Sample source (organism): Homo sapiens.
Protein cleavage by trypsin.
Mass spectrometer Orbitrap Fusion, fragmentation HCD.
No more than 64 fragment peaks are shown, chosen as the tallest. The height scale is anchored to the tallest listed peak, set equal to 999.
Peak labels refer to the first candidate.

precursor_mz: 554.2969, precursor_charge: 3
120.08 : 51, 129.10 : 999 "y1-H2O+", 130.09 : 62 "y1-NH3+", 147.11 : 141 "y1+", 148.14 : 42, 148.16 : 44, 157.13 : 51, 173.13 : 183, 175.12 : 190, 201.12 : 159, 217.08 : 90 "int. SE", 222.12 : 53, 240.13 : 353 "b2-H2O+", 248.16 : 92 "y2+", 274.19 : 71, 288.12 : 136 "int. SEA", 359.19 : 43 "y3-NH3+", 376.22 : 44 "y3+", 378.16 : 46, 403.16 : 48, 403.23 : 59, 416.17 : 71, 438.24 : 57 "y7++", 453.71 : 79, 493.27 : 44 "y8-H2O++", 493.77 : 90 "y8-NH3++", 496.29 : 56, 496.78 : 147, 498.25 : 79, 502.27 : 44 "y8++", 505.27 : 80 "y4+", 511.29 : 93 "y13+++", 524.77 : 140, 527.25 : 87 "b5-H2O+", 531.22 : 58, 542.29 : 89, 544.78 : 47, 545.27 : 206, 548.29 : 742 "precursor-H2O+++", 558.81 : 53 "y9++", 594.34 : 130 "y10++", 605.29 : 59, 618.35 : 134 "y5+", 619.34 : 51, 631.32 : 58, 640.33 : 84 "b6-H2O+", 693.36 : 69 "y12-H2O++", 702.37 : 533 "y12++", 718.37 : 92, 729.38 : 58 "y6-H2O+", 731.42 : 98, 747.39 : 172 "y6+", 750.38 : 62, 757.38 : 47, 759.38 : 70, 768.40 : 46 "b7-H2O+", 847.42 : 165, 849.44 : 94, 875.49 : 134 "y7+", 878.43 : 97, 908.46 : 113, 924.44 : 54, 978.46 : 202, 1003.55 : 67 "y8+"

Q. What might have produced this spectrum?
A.
* EKSEAIQKELEQTK - 99%